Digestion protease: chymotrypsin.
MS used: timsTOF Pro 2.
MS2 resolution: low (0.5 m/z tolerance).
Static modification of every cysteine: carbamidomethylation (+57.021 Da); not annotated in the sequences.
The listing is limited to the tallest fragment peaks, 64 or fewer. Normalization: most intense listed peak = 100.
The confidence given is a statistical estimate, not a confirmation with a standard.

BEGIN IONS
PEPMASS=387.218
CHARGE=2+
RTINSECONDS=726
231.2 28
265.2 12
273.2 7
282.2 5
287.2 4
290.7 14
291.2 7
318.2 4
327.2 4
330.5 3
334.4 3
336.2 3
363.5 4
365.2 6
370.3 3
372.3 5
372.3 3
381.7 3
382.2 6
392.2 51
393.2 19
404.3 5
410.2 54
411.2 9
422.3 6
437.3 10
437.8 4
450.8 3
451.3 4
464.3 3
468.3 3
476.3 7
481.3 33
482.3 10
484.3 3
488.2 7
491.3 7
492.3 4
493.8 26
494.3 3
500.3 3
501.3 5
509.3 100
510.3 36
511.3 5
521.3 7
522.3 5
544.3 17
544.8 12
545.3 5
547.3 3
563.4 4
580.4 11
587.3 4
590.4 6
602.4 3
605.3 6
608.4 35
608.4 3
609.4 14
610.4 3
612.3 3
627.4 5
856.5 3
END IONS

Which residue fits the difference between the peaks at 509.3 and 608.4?
The step is 99.1; valine (V) has residue mass 99.1 and matches it.

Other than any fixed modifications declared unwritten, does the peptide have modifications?
No reportable modification.

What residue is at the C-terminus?
Phenylalanine, written F.

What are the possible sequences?
  SGKHVVF, probability 85%

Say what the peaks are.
{"y2": 265.2, "b3": 273.2, "a4": 382.2, "b4-H2O": 392.2, "b4": 410.2, "b4 13C": 411.2, "b5-H2O": 491.3, "y4": 501.3, "b5": 509.3, "b5 13C": 510.3, "a6": 580.4, "b6-H2O": 590.4, "b6": 608.4}

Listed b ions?
b3, b4, b5 and b6.

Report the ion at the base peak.
Peak at m/z 509.3, assigned b5: the first 5 residues (SGKHV), charge 1+.